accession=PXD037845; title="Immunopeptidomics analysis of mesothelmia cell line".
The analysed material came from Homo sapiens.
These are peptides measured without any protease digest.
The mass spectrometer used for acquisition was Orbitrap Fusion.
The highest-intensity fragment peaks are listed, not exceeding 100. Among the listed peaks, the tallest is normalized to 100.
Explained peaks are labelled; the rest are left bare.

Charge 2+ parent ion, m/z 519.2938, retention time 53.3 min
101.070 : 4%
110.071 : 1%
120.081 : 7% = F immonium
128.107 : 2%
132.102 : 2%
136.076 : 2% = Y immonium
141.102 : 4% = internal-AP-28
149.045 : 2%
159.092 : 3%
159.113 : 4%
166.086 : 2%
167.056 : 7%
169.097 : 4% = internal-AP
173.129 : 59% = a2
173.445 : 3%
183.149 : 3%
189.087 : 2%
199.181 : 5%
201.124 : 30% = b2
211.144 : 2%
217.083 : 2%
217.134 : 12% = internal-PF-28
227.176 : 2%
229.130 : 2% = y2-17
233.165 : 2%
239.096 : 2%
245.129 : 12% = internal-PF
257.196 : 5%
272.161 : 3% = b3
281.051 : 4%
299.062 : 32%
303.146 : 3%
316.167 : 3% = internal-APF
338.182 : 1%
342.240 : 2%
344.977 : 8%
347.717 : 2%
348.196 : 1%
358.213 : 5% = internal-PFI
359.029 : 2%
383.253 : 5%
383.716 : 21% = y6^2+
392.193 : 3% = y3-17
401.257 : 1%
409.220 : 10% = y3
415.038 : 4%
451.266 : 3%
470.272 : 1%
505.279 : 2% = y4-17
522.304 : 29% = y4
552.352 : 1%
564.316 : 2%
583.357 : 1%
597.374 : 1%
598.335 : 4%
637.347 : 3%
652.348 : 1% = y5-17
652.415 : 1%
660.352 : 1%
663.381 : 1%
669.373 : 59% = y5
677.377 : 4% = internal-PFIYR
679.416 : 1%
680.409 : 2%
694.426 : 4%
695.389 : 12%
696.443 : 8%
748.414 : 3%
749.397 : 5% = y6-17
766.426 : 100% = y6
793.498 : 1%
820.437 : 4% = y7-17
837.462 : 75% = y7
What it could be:
#1 TVAPFIYRA (99%)
Formula: C50H76N12O12; Theoretical neutral mass: 1036.5706 Da; Mass error: +2.4 ppm; Intensity explained: 72%; Bond coverage: 5 of 8; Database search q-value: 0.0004; Species: Homo sapiens; Order taken from the database: T1-V2, Y7-A9